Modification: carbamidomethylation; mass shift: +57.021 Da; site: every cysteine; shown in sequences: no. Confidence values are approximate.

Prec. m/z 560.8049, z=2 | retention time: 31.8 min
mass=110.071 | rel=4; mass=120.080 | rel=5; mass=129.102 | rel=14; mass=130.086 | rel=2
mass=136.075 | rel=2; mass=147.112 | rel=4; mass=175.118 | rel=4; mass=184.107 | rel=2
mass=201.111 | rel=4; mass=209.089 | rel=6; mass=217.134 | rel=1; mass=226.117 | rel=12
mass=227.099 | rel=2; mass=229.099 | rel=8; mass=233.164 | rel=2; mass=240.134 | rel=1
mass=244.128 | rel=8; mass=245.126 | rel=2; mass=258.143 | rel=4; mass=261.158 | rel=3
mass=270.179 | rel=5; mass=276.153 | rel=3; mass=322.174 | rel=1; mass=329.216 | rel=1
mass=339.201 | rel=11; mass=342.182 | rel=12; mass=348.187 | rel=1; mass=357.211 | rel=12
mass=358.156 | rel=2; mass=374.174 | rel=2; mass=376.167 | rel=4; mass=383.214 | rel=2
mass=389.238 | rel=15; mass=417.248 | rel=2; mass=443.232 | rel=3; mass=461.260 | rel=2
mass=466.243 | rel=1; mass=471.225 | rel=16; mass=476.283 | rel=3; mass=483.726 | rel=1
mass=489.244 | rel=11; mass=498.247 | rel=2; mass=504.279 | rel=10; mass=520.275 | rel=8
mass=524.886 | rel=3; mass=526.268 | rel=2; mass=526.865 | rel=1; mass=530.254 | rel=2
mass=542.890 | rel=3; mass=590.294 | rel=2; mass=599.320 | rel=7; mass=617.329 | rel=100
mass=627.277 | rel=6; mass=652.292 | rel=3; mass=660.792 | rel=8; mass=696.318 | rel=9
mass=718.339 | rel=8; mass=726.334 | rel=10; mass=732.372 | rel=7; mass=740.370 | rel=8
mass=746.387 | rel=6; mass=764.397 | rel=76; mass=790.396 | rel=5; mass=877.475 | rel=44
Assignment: DKLFPMLEK, confident
Molecular formula: C52H85N11O14S | Backbone bonds with an ion: 7 of 8 | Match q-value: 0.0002 | Precursor neutral mass: 1119.595 Da
Identified fragments:
mass=110.071 | rel=4 | label=?; mass=120.080 | rel=5 | label=imm F; mass=129.102 | rel=14 | label=y1-H2O; mass=130.086 | rel=2 | label=y1-NH3
mass=136.075 | rel=2 | label=?; mass=147.112 | rel=4 | label=y1; mass=175.118 | rel=4 | label=?; mass=184.107 | rel=2 | label=?
mass=201.111 | rel=4 | label=?; mass=209.089 | rel=6 | label=?; mass=217.134 | rel=1 | label=internal FP-CO; mass=226.117 | rel=12 | label=b2-H2O
mass=227.099 | rel=2 | label=b2-NH3; mass=229.099 | rel=8 | label=internal PM; mass=233.164 | rel=2 | label=internal LF-CO; mass=240.134 | rel=1 | label=?
mass=244.128 | rel=8 | label=b2; mass=245.126 | rel=2 | label=internal FP; mass=258.143 | rel=4 | label=y2-H2O; mass=261.158 | rel=3 | label=internal LF
mass=270.179 | rel=5 | label=?; mass=276.153 | rel=3 | label=y2; mass=322.174 | rel=1 | label=?; mass=329.216 | rel=1 | label=a3
mass=339.201 | rel=11 | label=b3-H2O; mass=342.182 | rel=12 | label=internal PML; mass=348.187 | rel=1 | label=?; mass=357.211 | rel=12 | label=b3
mass=358.156 | rel=2 | label=?; mass=374.174 | rel=2 | label=internal MLE; mass=376.167 | rel=4 | label=internal FPM; mass=383.214 | rel=2 | label=?
mass=389.238 | rel=15 | label=y3; mass=417.248 | rel=2 | label=?; mass=443.232 | rel=3 | label=?; mass=461.260 | rel=2 | label=?
mass=466.243 | rel=1 | label=?; mass=471.225 | rel=16 | label=internal PMLE; mass=476.283 | rel=3 | label=a4; mass=483.726 | rel=1 | label=?
mass=489.244 | rel=11 | label=?; mass=498.247 | rel=2 | label=?; mass=504.279 | rel=10 | label=b4; mass=520.275 | rel=8 | label=y4
mass=524.886 | rel=3 | label=?; mass=526.268 | rel=2 | label=?; mass=526.865 | rel=1 | label=?; mass=530.254 | rel=2 | label=?
mass=542.890 | rel=3 | label=?; mass=590.294 | rel=2 | label=?; mass=599.320 | rel=7 | label=y5-H2O; mass=617.329 | rel=100 | label=y5
mass=627.277 | rel=6 | label=?; mass=652.292 | rel=3 | label=?; mass=660.792 | rel=8 | label=?; mass=696.318 | rel=9 | label=?
mass=718.339 | rel=8 | label=?; mass=726.334 | rel=10 | label=?; mass=732.372 | rel=7 | label=b6; mass=740.370 | rel=8 | label=?
mass=746.387 | rel=6 | label=y6-H2O; mass=764.397 | rel=76 | label=y6; mass=790.396 | rel=5 | label=?; mass=877.475 | rel=44 | label=y7

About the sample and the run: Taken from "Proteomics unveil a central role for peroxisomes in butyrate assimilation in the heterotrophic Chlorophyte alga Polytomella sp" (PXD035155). Biological source: Polytomella sp. SAG 198.80. Sample details: strain: SAG 198.80; material: cells; medium: HAP medium with acetate (1 gC/L); time: exponential growth phase. The proteins had been digested by trypsin. Acquisition was done on Q Exactive HF.